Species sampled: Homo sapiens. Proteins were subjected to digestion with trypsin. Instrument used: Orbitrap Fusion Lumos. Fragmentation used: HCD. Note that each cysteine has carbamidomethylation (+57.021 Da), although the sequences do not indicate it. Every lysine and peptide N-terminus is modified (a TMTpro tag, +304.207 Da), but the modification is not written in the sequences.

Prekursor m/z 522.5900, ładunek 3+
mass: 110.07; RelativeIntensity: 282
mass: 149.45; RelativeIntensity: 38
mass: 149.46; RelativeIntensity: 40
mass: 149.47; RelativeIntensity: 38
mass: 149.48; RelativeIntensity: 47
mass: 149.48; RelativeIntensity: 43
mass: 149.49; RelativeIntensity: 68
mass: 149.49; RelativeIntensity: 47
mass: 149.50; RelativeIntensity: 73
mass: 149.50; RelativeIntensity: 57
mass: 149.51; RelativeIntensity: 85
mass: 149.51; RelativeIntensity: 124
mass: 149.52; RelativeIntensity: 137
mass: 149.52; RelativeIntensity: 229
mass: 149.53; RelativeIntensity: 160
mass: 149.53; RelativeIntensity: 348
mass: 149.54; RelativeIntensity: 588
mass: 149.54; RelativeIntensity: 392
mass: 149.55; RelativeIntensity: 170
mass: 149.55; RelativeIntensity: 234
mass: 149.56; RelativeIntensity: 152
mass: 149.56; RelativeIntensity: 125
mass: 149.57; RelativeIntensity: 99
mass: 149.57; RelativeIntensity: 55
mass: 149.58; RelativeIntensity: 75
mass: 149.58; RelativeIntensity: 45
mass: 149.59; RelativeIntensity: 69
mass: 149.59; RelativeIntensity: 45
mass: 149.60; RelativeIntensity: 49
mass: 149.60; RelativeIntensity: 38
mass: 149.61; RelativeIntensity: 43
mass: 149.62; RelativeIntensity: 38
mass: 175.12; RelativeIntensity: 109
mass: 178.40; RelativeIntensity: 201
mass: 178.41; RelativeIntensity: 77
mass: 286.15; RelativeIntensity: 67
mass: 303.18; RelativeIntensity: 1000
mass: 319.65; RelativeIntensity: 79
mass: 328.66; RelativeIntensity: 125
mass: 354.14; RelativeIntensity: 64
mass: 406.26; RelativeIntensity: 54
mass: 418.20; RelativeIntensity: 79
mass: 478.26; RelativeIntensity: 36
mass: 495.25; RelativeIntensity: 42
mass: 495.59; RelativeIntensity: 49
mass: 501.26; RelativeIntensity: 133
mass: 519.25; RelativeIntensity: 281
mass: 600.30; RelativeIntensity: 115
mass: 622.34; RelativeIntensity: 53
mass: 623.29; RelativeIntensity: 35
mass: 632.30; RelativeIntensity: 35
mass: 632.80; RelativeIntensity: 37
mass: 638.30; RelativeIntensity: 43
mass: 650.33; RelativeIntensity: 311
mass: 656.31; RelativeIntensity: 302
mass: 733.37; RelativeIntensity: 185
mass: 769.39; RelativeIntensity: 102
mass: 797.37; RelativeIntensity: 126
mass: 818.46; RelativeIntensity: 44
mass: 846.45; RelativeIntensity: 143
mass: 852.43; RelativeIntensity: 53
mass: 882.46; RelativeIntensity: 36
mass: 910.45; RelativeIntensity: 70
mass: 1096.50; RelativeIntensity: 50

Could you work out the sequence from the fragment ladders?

The precursor m/z of 522.5900 at charge 3+ translates to a neutral mass of 1564.748 Da.

The y series goes from the C-terminus, and its starting value is water plus a proton (19.018):
y1 175.12: +156.10 = R
y2 303.18: +128.06 = Q
y3 418.20: +115.02 = D
y4 519.25: +101.05 = T
y5 656.31: +137.06 = H
y6 769.39: +113.08 = L/I
Remaining mass between the last y ion and MH+: 796.37 = an open gap

Take a proton (1.007) as the start and read the b series from the N-terminus:
b1 406.26: +405.25 = T with the terminal +304.21
b3 650.33: +244.07 = a mass that would fit D + E, or M(+15.99) + P
b4 797.37: +147.04 = M(+15.99)
b5 910.45: +113.08 = L/I

Combined: T<gap 244.07>M(ox)LHTDQR. These steps give only the mass of each gap. Each L may be isoleucine.

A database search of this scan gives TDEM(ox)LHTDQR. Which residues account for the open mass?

DE accounts for the 244.07 gap (calc. 244.070).
Its calculated mass is 1564.748 Da, and the precursor gives 1564.748.

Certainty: firm, 99%
Explained peaks:
mz,ion
110.07,H immonium
175.12,y1
286.15,y2-17
303.18,y2
319.65,y5-18^2
328.66,y5^2
354.14,internal HTD
406.26,b1
418.20,y3
501.26,precursor-64^3
519.25,y4
622.34,a3
623.29,b8-18^2
632.30,b8^2
632.80,b8^2+i
638.30,y5-18
650.33,b3
656.31,y5
733.37,b4-64
769.39,y6
797.37,b4
846.45,b5-64
852.43,y7-64
882.46,a5
910.45,b5
1096.50,y9-64